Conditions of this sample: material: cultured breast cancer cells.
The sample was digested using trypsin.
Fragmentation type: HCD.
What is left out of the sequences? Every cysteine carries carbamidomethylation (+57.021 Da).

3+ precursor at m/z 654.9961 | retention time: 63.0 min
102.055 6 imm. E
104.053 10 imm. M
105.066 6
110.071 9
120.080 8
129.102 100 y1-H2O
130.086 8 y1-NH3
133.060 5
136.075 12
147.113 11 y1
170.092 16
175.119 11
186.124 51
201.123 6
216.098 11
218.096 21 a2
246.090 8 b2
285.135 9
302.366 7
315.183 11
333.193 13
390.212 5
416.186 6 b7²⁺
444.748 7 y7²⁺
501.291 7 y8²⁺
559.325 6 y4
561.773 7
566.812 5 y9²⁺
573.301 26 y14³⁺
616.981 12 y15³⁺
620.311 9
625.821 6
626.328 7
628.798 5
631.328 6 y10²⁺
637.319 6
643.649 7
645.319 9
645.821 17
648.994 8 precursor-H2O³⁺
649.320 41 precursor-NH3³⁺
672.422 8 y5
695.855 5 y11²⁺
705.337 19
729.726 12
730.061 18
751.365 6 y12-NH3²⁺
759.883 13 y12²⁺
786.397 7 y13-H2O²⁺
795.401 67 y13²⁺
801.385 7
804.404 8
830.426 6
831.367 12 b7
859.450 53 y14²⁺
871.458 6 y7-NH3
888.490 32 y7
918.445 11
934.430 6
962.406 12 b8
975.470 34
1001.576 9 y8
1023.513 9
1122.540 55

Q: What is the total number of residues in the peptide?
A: The peptide has 16 residues.

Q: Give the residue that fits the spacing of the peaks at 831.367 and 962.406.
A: The residue matching the gap of 131.039 is methionine (M), residue mass 131.040.

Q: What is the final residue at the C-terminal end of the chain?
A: It is lysine (K).

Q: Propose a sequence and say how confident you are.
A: NMKAQEEMISELRQQK (high)